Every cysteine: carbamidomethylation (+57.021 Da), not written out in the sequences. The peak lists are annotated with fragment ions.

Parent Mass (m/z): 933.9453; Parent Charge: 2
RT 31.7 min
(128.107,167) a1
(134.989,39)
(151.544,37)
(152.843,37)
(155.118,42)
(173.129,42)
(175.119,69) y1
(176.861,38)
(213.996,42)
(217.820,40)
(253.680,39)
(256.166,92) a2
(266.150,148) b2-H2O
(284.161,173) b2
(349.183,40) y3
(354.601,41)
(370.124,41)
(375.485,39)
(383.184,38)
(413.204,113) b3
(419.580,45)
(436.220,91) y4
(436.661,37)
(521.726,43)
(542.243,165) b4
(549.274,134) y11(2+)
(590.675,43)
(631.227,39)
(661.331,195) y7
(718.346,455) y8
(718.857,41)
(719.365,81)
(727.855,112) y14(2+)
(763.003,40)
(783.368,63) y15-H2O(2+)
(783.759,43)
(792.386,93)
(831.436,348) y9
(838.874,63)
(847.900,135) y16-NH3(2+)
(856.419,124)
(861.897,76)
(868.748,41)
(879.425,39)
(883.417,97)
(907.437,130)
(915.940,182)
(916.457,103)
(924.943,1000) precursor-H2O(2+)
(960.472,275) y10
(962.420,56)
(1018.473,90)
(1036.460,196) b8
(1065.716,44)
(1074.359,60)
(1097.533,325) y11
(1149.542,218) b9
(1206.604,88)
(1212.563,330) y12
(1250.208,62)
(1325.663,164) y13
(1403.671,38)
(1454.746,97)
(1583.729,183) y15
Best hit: (+42.01)-LQEELDHELGPGASSSR
Probability correct: 99%
Molecular formula: C77H123N23O31; Bonds covered: 12 of 16; Source protein: Steroid 21-hydroxylase (CYP21A2, P08686); Taxon: Homo sapiens; Residues whose order the peaks leave open: L1-Q2, P11-A13

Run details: This sample is of Homo sapiens origin. Digestion enzyme: trypsin. The method of fragmentation was HCD.